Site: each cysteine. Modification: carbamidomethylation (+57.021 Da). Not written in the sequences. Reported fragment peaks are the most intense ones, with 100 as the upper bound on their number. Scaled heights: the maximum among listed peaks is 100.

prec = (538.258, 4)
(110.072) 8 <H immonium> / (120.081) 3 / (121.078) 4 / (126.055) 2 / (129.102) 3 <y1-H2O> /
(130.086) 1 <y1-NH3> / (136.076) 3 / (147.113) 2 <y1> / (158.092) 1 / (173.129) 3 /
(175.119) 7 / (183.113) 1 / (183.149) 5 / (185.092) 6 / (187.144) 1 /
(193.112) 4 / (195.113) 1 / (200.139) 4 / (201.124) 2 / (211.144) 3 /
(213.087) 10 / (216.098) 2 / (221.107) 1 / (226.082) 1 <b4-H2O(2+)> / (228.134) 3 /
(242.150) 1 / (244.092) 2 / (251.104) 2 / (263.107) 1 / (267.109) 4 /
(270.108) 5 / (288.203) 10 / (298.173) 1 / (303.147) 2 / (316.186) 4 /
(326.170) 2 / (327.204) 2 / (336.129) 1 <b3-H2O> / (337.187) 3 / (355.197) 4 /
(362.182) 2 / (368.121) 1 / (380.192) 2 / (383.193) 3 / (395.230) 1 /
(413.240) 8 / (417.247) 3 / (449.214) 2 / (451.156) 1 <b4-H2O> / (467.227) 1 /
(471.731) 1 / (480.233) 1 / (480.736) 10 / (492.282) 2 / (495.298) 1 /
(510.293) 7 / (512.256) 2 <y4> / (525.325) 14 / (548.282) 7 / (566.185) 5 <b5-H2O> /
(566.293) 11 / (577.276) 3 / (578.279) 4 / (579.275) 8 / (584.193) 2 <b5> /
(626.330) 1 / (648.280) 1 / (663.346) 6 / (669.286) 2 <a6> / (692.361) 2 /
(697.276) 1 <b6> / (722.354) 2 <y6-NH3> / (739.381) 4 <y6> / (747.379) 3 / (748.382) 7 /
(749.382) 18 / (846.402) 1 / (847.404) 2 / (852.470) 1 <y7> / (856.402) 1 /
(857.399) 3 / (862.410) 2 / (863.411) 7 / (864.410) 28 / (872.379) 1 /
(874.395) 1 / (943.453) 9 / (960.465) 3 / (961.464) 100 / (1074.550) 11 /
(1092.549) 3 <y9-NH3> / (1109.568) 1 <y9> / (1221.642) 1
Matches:
#1 ESHDDLSGSLQELNLNNHK (90%)
Chemical formula: C88H140N28O35; Share of listed intensity explained: 9%; Cleavages seen: 7 of 18; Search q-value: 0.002; Measured neutral mass: 2149.003 Da; Order taken from the database: E1-D5, S7-L10, Q11-E12, N14-L15, N16-H18

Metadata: Species listed for the study: Spodoptera frugiperda and Trichoplusia ni. Experimental condition: strain: Sf21; material: cells; extract: tryptic peptides, high pH reversed-phase prefractionated; method: MaxQuant Andromeda peak list, HCD FTMS. The digesting enzyme was trypsin. Fragment peaks have been charge-reduced to 1+ wherever their charge could be determined.